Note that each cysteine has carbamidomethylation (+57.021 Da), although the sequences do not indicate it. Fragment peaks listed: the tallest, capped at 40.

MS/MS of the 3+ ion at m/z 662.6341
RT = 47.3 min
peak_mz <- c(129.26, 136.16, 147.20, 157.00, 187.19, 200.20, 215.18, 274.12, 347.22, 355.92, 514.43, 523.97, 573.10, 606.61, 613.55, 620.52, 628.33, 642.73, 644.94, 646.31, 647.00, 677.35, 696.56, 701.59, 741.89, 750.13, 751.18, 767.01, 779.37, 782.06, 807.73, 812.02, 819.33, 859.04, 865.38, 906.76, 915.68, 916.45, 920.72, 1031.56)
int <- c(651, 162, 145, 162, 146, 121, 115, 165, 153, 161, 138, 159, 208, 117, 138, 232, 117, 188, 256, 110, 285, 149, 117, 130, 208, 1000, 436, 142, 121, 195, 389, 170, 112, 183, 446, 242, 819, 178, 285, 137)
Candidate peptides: {"[+43.0058]-LTDDPEEIDCRHDSIK": 0.55}
Neutral mass: 1984.880 Da
Fragment assignments: 147.20: y1, 347.22: y3, 701.59: y11^2+, 750.13: y12^2+, 807.73: y13^2+, 865.38: y14^2+, 157.00: b1, 920.72: b15^2+, 129.26: a1 or y1-H2O, 915.68: y15^2+ or y7

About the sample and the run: Biological source: Methylorubrum extorquens PA1. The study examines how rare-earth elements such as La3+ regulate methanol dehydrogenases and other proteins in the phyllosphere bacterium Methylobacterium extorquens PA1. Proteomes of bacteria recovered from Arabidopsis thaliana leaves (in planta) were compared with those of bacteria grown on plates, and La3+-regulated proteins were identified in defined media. Recorded for this sample: strain: PA1; material: bacterial cells. The protease here was trypsin. Tandem mass spectra were obtained on Orbitrap Fusion by means of HCD fragmentation. Fragment m/z values are accurate only to about 0.5.